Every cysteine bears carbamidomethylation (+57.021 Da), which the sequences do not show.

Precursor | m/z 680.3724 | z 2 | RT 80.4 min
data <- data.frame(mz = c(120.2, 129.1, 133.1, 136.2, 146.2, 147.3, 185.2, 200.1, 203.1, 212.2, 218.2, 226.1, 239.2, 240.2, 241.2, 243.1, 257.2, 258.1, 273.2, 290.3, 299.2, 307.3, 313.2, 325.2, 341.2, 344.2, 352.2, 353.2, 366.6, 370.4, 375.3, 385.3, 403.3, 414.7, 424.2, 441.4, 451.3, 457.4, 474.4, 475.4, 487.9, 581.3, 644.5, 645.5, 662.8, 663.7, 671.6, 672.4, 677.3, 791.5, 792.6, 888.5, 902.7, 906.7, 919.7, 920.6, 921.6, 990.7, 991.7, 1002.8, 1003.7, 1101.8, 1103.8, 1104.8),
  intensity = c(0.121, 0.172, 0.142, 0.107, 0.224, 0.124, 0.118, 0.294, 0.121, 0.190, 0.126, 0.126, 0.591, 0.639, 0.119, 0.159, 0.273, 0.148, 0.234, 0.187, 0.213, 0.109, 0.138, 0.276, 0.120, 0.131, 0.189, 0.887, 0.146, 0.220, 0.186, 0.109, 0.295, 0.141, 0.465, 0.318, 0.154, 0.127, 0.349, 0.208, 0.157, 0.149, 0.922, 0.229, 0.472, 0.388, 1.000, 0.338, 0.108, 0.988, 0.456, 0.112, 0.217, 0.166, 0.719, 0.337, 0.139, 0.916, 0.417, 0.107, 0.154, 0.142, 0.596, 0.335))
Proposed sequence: QQLAQFGLALRD
Match probability: 99%
Theoretical neutral mass: 1358.7306 Da
Error: -0.3 ppm
Intensity explained: 61%
Cleavages seen: 8 of 11
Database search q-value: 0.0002
From protein: DNA-directed RNA polymerase subunit alpha (rpoA, Q9RSJ6)
Position in protein: 330-341
Organism: Deinococcus radiodurans
Neutral mass: 1358.730 Da
Residues whose order the peaks leave open: G7-L8, R11-D12
Fragment matches:
precursor-H2O++: 671.6
y7: 791.5
y6: 644.5
y9: 990.7
b3-NH3: 353.2
y8: 919.7
b2-NH3: 240.2
y10: 1103.8
b2-H2O: 239.2
y7 13C: 792.6
y9 13C: 991.7
y4: 474.4
y8 13C: 920.6
y10 13C: 1104.8
b4: 441.4
y3: 403.3
b2: 257.2
y2-NH3: 273.2
y6 13C: 645.5
b3: 370.4
b3-H2O: 352.2
y2: 290.3
y4-NH3: 457.4
imm F: 120.2

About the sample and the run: The protease used was trypsin. Fragmentation = HCD. Expect fragment mass errors of up to 0.5 m/z.